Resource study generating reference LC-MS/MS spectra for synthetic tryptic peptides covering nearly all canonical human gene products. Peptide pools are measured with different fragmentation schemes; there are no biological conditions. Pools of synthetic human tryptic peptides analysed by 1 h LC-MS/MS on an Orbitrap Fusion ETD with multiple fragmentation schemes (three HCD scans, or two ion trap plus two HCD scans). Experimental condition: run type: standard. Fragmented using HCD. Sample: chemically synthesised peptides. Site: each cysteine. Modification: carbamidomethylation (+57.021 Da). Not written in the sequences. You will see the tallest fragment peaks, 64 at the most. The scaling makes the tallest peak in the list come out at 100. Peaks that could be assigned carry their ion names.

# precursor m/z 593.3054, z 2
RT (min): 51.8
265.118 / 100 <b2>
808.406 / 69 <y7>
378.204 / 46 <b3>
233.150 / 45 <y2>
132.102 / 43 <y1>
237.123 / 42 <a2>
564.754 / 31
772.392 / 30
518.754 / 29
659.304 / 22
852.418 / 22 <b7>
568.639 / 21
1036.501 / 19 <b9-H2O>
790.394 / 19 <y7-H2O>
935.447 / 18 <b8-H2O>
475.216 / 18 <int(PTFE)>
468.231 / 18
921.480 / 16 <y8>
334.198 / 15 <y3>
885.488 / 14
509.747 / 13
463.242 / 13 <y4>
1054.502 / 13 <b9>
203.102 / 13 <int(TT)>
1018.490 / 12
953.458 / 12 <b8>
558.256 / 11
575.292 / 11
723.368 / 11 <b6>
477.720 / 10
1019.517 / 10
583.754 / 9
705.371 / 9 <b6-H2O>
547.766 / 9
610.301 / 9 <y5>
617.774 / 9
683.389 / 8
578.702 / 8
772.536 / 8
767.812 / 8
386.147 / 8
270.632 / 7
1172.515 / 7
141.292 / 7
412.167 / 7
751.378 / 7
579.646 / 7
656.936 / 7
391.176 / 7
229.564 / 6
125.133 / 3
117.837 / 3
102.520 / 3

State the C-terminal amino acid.
L/I (leucine or isoleucine).

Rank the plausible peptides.
TYLPTFETTI
Match confidence: very high